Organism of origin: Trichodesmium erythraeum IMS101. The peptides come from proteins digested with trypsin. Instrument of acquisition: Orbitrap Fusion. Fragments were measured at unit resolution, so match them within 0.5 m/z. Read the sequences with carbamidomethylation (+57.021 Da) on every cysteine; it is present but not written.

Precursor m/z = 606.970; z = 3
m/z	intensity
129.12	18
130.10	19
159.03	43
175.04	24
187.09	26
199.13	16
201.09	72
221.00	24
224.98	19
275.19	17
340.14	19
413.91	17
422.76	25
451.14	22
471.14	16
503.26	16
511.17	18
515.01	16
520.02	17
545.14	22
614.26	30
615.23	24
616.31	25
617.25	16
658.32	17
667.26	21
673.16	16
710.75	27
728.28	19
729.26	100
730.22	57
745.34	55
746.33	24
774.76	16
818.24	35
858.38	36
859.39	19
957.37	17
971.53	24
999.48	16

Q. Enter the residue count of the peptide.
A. 17 residues.

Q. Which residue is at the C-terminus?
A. K (lysine).

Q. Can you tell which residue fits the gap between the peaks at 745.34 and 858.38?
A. A residue mass of 113.08, that of leucine or isoleucine (L/I), matches the observed gap of 113.04.

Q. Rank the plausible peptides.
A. TGEGSGDDELIEIDLKK (firm, 99%)

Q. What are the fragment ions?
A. [(159.03, "b2"), (275.19, "y2"), (471.14, "b6-H2O"), (503.26, "y4"), (616.31, "y5"), (745.34, "y6"), (746.33, "y6 13C"), (858.38, "y7"), (971.53, "y8")]

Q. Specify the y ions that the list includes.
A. y2, y4, y5, y6, y7 and y8.